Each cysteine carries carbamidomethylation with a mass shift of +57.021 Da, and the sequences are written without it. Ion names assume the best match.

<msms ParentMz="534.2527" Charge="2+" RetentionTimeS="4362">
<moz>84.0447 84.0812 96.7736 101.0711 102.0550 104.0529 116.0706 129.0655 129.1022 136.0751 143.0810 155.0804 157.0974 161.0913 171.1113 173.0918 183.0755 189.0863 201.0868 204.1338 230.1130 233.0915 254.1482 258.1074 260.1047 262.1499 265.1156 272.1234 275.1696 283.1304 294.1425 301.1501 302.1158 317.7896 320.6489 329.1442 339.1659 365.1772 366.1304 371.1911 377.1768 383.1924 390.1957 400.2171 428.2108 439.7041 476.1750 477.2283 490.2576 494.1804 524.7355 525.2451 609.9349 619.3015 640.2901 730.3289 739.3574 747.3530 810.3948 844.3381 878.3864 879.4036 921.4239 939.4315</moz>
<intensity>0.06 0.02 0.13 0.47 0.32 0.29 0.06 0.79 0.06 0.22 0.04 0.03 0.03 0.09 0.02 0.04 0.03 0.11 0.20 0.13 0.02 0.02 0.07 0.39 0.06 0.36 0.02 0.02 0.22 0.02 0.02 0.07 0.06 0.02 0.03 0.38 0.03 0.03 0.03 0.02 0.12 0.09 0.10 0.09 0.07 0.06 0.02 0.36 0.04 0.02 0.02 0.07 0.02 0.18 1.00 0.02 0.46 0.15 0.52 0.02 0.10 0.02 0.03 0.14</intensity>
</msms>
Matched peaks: y2 +GK 204.1338, y3 +A 275.1696, y4 +D 390.1957, y5 +S 477.2283, y6 +Y 640.2901, y6^2 320.6489, y7 +V 739.3574, y8 +A 810.3948, y9 +E 939.4315, b2 +GA 129.0655, b3 +E 258.1074, b4 +A 329.1442, b5 +V 428.2108, y1-18 129.1022, y9-18 921.4239, a2 101.0711, a3 230.1130, a4 301.1501, a5 400.2171, prec-18^2 525.2451, internal AV 171.1113, internal AE-28 173.0918, internal AE-18 183.0755, internal AE 201.0868, internal AEA 272.1234, internal YSD 366.1304, internal AEAV 371.1911, imm. E-18 84.0447, imm. K-17 84.0812, imm. E 102.0550, imm. Y 136.0751
Suggested sequence: GAEAVYSDAGK
ID confidence: very strong
Mods: none
Theoretical neutral mass: 1066.4931 Da
Precursor error: -2.1 ppm
Share of listed intensity explained: 73%
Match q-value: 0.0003
Observed mass: 1066.491 Da
Order taken from the database: G1-A2, G10-K11

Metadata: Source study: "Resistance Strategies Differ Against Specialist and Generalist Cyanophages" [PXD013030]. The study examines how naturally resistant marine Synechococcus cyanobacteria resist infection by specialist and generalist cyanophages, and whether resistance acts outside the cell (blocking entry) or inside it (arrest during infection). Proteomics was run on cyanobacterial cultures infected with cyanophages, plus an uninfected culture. The sample: organism: Synechococcus; treatment: cyanophage infection. The peptides come from proteins digested with trypsin. Note that the data were acquired on Q Exactive with HCD fragmentation.